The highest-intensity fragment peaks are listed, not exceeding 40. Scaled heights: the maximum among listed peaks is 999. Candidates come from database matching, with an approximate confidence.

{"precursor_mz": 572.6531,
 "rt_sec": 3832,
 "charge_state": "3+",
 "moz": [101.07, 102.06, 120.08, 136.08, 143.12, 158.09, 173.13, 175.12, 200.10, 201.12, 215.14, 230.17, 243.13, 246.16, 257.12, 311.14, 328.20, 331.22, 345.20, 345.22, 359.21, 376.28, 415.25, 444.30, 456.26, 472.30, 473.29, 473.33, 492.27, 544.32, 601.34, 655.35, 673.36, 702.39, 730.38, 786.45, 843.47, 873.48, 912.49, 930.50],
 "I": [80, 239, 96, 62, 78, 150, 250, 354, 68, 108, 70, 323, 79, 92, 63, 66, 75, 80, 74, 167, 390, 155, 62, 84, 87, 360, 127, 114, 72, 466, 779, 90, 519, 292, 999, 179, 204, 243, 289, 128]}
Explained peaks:
101.07 → immonium Q
102.06 → immonium E
158.09 → y(1)-NH3
173.13 → internal LS-CO
175.12 → y(1)
200.10 → internal AQ
201.12 → internal LS
215.14 → internal LE-CO
230.17 → whole tag
243.13 → internal LE
257.12 → internal AQG
328.20 → y(3)-NH3
331.22 → a(1)
345.22 → y(3)
359.21 → b(1)
444.30 → a(2)
456.26 → y(4)-NH3
472.30 → b(2)
473.29 → y(4)
544.32 → y(5)
601.34 → b(3)
655.35 → y(6)-H2O
673.36 → y(6)
702.39 → a(4)
730.38 → b(4)
786.45 → y(7)
843.47 → b(5)
873.48 → y(8)
912.49 → b(6)-H2O
930.50 → b(6)
Plausible peptides:
- (+229.16)-ELEELSLEAQGIR [99%]
PTMs: a TMT 6/10/11-plex tag on the N-terminus
Elemental formula: C71[13C]4H127N18[15N]O26
Calculated mass: 1714.9304 Da
Error: +4.1 ppm
Explained intensity: 89%
Backbone bonds with an ion: 11 of 12
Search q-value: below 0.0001

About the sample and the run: This one is from Mus musculus. Sample details: material: skeletal muscle. Digestion of the proteins employed trypsin. Mass spectrometer used: Q Exactive HF.